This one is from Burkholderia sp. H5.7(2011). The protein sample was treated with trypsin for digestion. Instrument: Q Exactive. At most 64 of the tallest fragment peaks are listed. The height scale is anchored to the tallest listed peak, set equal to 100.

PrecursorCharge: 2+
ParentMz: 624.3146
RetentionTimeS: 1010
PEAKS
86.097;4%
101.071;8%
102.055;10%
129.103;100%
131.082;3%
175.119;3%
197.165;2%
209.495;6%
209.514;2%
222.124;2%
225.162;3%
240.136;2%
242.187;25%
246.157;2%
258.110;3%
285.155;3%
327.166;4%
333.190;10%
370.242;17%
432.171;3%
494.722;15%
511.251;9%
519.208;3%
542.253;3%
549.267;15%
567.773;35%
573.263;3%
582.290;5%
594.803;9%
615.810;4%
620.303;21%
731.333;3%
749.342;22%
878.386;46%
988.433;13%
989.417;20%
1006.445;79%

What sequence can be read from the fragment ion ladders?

The neutral mass of the precursor (m/z 624.3146, 2+) is 1246.615 Da.

y series, read from the C-terminus, starting from water plus a proton (19.018):
y1 175.119: +156.101 = R
y2 246.157: +71.038 = A
y3 333.190: +87.033 = S
y5 549.267: +216.077 = tentatively D + T, or E + S, order unknown
y6 620.303: +71.036 = A
y7 749.342: +129.039 = E
y8 878.386: +129.044 = E
y9 1006.445: +128.059 = Q
MH+ minus the last y ion: 241.18 = tentatively K + L/I, order unknown

b-ion ladder, read starting at the N-terminus, from a single proton (1.007):
b2 242.187: +241.180 = tentatively K + L/I, order unknown
b3 370.242: +128.055 = Q

That gives {241.180}QEEA{216.077}SAR; these steps do not settle the rest.

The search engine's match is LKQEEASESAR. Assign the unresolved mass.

The gap of 241.180 is LK, calculated 241.179.
The gap of 216.077 is SE, calculated 216.075.
The peptide's calculated mass is 1246.615 Da.

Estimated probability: 99%
Marked peaks: 175.119 [y(1)], 246.157 [y(2)], 333.190 [y(3)], 549.267 [y(5)], 620.303 [y(6)], 749.342 [y(7)], 878.386 [y(8)], 1006.445 [y(9)], 567.773 [y(10) 2+], 242.187 [b(2)], 370.242 [b(3)], 731.333 [y(7)-H2O], 988.433 [y(9)-H2O], 989.417 [y(9)-NH3], 494.722 [y(9)-H2O 2+], 225.162 [b(2)-NH3], 258.110 [internal-QE], 86.097 [imm. L/I], 101.071 [imm. Q], 102.055 [imm. E]